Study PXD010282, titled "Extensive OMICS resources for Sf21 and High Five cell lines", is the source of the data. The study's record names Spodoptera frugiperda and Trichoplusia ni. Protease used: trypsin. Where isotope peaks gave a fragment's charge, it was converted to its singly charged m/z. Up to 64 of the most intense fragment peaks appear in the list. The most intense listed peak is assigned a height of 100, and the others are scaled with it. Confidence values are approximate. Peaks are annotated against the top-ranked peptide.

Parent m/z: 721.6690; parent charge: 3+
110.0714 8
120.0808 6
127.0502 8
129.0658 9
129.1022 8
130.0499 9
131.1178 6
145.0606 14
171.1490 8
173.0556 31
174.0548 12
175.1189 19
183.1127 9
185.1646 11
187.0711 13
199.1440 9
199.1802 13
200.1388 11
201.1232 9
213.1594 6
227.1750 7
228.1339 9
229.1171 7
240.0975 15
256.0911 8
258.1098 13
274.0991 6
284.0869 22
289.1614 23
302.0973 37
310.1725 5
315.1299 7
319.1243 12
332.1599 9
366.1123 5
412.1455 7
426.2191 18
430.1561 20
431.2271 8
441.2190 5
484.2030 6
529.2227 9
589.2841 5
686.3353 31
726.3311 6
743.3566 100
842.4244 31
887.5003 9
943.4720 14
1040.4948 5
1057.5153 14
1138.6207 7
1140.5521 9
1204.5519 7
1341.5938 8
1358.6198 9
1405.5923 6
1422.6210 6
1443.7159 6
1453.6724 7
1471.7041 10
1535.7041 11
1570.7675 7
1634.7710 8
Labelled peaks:
110.0714	Imm-H
145.0606	a2
171.1490	internal-VV-28
173.0556	b2
175.1189	y1
183.1127	internal-TV-18
185.1646	internal-VL-28
187.0711	internal-GE
199.1440	internal-VV
200.1388	internal-QV-28
201.1232	internal-TV
213.1594	internal-VL
228.1339	internal-QV
240.0975	internal-EQ-18
258.1098	internal-EQ
284.0869	b3-18
289.1614	y2
302.0973	b3
315.1299	internal-GEQ
332.1599	internal-LW(+31.99)
366.1123	internal-W(+31.99)M(+15.99)
412.1455	b4-18
426.2191	y3
430.1561	b4
431.2271	internal-VLW(+31.99)
529.2227	b5
589.2841	y4
686.3353	y5
726.3311	y6-17
743.3566	y6
842.4244	y7
943.4720	y8
1040.4948	y9-17
1057.5153	y9
1140.5521	y10-64
1204.5519	y10
1358.6198	y11-64
1405.5923	y11-17
1422.6210	y11
1471.7041	y12-64
1535.7041	y12
1570.7675	y13-64
1634.7710	y13
Likeliest peptide: DGEQVVLW(+31.99)M(+15.99)NTVGPYHNR
Conf.: probable
Close rivals: none
Chemical formula: C93H139N27O31S; Calculated mass: 2161.9851 Da; Precursor error: +0.0 ppm; Bonds covered: 16 of 17; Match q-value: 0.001; Protein's organism: Spodoptera frugiperda; Observed mass: 2161.985 Da